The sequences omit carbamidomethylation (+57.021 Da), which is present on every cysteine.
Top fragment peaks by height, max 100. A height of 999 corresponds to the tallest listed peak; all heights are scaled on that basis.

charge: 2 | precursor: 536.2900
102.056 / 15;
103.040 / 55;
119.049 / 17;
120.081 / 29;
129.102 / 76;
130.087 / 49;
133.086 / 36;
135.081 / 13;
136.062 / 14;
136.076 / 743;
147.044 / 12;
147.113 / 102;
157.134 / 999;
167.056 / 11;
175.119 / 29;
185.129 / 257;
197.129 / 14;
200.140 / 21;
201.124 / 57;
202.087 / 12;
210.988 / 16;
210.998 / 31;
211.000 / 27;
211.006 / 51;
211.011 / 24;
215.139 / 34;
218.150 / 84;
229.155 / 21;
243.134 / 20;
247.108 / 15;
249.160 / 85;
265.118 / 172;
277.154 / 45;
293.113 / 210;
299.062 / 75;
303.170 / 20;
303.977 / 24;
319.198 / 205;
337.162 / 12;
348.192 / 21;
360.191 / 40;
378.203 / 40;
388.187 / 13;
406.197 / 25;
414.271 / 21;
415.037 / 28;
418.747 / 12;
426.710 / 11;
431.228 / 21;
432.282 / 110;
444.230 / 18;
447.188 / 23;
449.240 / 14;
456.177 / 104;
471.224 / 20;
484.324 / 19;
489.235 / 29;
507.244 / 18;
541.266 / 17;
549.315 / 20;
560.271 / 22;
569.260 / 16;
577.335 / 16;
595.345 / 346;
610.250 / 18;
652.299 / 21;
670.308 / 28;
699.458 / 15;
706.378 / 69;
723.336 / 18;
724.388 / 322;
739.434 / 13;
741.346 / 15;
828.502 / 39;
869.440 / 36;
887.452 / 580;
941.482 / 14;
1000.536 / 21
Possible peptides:
1. ALYEYLTAK | 99%
Elemental formula: C51H78N10O15 | Theoretical neutral mass: 1070.5648 Da | Explained intensity: 84% | Bond coverage: 8 of 8 | From protein: Leucine-rich PPR motif-containing protein, mitochondrial (Lrpprc, Q6PB66) | Protein's organism: Mus musculus | Precursor neutral mass: 1070.565 Da | Stretches of unproven order: none
Fragment matches: 102.056 Imm-E; 129.102 y(1)-H2O; 130.087 y(1)-NH3; 136.076 Imm-Y; 147.113 y(1); 157.134 a(2); 185.129 b(2); 197.129 LT-H2O internal; 200.140 y(2)-H2O; 201.124 y(2)-NH3; 215.139 LT internal; 218.150 y(2); 249.160 LY-CO internal; 265.118 YE-CO internal; 277.154 LY internal; 293.113 YE internal; 319.198 y(3); 348.192 b(3); 360.191 YLT-H2O internal; 378.203 YLT internal; 388.187 LYE-H2O internal; 406.197 LYE internal; 414.271 y(4)-H2O; 432.282 y(4); 444.230 y(7)++; 449.240 YLTA internal; 456.177 YEY internal; 507.244 EYLT internal; 569.260 LYEY internal; 577.335 y(5)-H2O; 595.345 y(5); 706.378 y(6)-H2O; 724.388 y(6); 869.440 y(7)-H2O; 887.452 y(7); 1000.536 y(8)

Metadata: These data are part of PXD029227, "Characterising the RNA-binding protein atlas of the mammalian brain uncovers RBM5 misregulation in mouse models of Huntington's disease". The sample originates from Mus musculus. Experimental condition: material: brain hemisphere dissociated cells; genotype: wild type (R6/2 littermate); treatment: UV cross-linked (254 nm); extract: oligo(dT) pull-down of RNA-bound peptides; method: Q Exactive HF, C18 nanoLC, DDA. The digest was prepared with trypsin. Dissociation method: HCD.